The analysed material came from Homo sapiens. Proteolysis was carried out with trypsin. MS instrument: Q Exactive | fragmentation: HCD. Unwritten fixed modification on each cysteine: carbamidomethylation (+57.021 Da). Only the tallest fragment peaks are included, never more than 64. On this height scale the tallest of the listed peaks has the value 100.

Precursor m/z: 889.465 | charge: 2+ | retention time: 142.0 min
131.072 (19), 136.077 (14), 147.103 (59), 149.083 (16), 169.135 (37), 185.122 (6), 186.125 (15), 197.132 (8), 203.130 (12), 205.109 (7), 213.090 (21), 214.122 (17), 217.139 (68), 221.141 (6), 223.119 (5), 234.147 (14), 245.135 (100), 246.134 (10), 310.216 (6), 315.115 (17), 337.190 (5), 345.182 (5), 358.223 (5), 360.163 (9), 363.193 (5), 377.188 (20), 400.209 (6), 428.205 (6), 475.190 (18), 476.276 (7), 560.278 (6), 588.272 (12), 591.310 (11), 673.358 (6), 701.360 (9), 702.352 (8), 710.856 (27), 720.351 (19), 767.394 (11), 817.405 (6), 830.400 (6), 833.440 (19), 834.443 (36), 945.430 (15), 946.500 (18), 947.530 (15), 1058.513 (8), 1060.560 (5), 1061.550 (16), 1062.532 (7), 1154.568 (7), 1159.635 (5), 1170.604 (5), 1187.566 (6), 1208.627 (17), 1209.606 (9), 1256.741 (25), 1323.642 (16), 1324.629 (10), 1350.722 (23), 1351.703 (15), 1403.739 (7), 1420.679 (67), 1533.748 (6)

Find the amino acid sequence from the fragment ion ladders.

Precursor (2+) at m/z 889.465: neutral mass 1776.915 Da.

y series, read from the C-terminus, starting from water plus a proton (19.018):
y2 234.147: +215.129 = a gap, perhaps K + S
y3 363.193: +129.046 = E
y4 476.276: +113.083 = L/I
y5 591.310: +115.034 = D
y6 720.351: +129.041 = E
y7 833.440: +113.089 = L/I
y9 1061.550: +228.110 = a gap, perhaps D + L/I, or E + V, or M + P
y10 1208.627: +147.077 = F
y11 1323.642: +115.015 = D
y12 1420.679: +97.037 = P
Gap from the last y ion to MH+: 357.24 = a gap that this step does not resolve

Take a proton (1.007) as the start and read the b series from the N-terminus:
b2 245.135: +244.128 = a gap, perhaps F + P, or L/I + M
b3 358.223: +113.088 = L/I

Combined: [gap 244.128]LPDF[gap 228.110]LEDLE[gap 215.129]. These steps give only the mass of each gap. L stands for leucine or isoleucine, which have the same mass.

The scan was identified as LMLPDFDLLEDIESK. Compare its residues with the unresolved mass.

- LM: calculated 244.125, observed 244.128
- DL: calculated 228.111, observed 228.110
- SK: calculated 215.127, observed 215.129
Calculated mass 1776.886 Da; observed 1776.915 Da.

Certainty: 99%
Peak assignments:
int(PD)	213.090
a(2)	217.139
y(2)	234.147
b(2)	245.135
y(3)-H2O	345.182
b(3)	358.223
y(3)	363.193
int(PDFD)	475.190
y(4)	476.276
int(PDFDL)	588.272
y(5)	591.310
int(PDFDLL)	701.360
y(6)-H2O	702.352
y(12)++	710.856
y(6)	720.351
y(13)++	767.394
y(7)	833.440
y(8)	946.500
y(9)	1061.550
y(10)	1208.627
y(11)	1323.642
y(12)	1420.679